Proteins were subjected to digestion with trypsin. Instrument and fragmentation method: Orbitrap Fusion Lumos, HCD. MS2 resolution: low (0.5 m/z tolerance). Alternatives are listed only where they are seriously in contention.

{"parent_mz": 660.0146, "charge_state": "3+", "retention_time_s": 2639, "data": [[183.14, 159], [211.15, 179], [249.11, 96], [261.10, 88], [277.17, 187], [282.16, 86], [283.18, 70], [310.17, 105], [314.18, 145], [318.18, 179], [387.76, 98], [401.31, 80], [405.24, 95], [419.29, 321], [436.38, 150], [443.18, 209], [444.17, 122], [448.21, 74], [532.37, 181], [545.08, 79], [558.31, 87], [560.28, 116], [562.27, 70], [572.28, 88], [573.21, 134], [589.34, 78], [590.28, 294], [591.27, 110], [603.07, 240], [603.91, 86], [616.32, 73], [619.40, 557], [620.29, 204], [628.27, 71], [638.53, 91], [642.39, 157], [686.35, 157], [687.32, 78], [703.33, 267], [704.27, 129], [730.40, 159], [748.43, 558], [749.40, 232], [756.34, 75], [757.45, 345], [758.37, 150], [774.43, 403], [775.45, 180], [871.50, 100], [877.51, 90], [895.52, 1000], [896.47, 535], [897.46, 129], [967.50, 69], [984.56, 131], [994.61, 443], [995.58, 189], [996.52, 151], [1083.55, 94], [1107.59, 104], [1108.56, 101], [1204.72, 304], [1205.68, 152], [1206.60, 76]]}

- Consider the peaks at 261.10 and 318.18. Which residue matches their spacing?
  The residue matching the gap of 57.08 is glycine (G), residue mass 57.02.

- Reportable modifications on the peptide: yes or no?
  No modification to report.

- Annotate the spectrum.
  - 261.10: y2
- 314.18: b3
- 318.18: y3
- 401.31: y4-H2O
- 419.29: y4
- 443.18: b4
- 448.21: y8++
- 532.37: y5
- 562.27: a5
- 572.28: b5-H2O
- 590.28: b5
- 591.27: b5 isotope
- 603.07: y11++
- 619.40: y6
- 620.29: y6 isotope
- 638.53: y12++
- 686.35: b6-NH3
- 687.32: b6-NH3 isotope
- 703.33: b6
- 704.27: b6 isotope
- 730.40: y7-H2O
- 748.43: y7
- 749.40: y7 isotope
- 756.34: b7-H2O
- 757.45: b7-NH3
- 758.37: b7-NH3 isotope
- 774.43: b7
- 775.45: b7 isotope
- 871.50: b8
- 877.51: y8-H2O
- 895.52: y8
- 896.47: y8 isotope
- 967.50: b9-NH3
- 984.56: b9
- 994.61: y9
- 995.58: y9 isotope
- 1083.55: b10
- 1107.59: y10
- 1204.72: y11
- 1205.68: y11 isotope

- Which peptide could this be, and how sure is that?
  NAQEFIAPLVFESLTGNK
ID confidence: 99%

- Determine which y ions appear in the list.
  y2, y3, y4, y5, y6, y7, y8, y9, y10, y11 and y12.

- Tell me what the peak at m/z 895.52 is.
  You are looking at y8 at m/z 895.52, which corresponds to the last 8 residues (FESLTGNK), charge 1+.

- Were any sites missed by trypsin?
  None present.

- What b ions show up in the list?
  b3, b4, b5, b6, b7, b8, b9 and b10.